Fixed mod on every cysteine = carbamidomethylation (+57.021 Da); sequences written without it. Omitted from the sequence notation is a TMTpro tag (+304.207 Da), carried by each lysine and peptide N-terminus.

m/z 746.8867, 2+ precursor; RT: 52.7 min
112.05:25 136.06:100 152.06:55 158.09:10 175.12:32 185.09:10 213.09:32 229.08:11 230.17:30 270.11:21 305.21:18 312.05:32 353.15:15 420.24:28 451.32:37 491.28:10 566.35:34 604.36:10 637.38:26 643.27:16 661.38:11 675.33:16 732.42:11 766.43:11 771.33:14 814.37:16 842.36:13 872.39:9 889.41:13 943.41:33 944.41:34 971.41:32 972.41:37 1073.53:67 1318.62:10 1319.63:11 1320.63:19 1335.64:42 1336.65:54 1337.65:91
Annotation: y1-NH3 158.09, y1 175.12, intact tag 305.21, b1 420.24, b2 491.28, b3 604.36, b4 661.38, b5 732.42, y9-NH3 872.39, y9 889.41, y11 1073.53
ID: DALGAQNASGER
Conf.: 99%
Chemical formula: C54[13C]7H102N18[15N]2O23
Theoretical neutral mass: 1491.7602 Da
Cleavages seen: 6 of 11
Observed mass: 1491.759 Da
Order taken from the database: Q6-E11

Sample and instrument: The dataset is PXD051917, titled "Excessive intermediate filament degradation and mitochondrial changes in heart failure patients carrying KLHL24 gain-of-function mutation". Sample organism: Homo sapiens. The proteins had been digested by trypsin. MS instrument: Orbitrap Exploris 480 | fragmentation: HCD.